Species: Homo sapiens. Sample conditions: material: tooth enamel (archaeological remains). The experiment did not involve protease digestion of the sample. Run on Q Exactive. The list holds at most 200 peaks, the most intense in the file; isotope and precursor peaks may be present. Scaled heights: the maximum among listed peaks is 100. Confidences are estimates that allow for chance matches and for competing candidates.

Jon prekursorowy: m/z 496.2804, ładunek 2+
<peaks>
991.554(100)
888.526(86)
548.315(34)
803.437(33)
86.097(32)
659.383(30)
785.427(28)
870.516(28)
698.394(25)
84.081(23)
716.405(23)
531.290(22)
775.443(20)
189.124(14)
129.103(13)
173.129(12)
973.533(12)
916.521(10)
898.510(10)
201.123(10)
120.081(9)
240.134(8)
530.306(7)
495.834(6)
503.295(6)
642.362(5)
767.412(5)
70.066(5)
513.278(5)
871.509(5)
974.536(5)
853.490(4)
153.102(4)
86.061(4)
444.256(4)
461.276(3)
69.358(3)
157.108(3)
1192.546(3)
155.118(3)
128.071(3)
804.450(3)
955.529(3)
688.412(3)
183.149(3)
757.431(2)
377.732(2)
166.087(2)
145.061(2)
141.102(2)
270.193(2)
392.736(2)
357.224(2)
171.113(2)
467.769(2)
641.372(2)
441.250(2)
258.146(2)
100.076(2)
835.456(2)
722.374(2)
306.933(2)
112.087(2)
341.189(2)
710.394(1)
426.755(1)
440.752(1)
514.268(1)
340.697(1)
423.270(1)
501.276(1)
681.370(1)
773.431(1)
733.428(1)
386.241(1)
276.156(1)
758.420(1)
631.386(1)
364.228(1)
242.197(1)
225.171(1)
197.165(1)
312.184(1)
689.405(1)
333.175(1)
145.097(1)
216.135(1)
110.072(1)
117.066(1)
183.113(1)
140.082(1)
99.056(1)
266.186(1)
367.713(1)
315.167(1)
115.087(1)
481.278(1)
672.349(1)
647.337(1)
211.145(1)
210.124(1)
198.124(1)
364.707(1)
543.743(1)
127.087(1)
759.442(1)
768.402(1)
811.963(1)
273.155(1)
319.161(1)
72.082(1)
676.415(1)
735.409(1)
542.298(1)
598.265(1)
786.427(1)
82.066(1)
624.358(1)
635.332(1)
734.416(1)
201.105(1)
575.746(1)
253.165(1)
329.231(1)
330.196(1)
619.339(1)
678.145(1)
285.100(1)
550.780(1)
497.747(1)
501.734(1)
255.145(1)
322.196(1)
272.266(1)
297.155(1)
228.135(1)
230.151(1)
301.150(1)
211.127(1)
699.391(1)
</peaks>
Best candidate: RISSSKGSLG
How sure: 99%
Not ruled out: -
Mods: none
Matched intensity: 65%
Cleavages seen: 9 of 9
From protein: Keratin, type I cytoskeletal 10 (KRT10, P13645)
Residues: 35-44
Taxon: Homo sapiens
Labelled peaks:
84.08 → Imm-K-NH3
86.10 → Imm-L/I
112.09 → Imm-R-NH3
171.11 → y2-H2O
189.12 → y2
242.20 → a2
253.17 → b2-NH3
255.15 → SKG-H2O internal
258.15 → y3-H2O
270.19 → b2
273.16 → SKG internal
276.16 → y3
315.17 → y4-H2O
329.23 → a3
330.20 → b6++
333.18 → y4
357.22 → b3
386.24 → KGSL internal
444.26 → b4
461.28 → y5
503.30 → a5
513.28 → b5-H2O
514.27 → b5-NH3
531.29 → b5
631.39 → a6
635.33 → y7
641.37 → b6-H2O
642.36 → b6-NH3
659.38 → b6
688.41 → a7
698.39 → b7-H2O
699.39 → b7-H2O iso1
716.41 → b7
722.37 → y8
775.44 → a8
785.43 → b8-H2O
786.43 → b8-H2O iso1
803.44 → b8
835.46 → y9
888.53 → a9
898.51 → b9-H2O
916.52 → b9
991.55 → p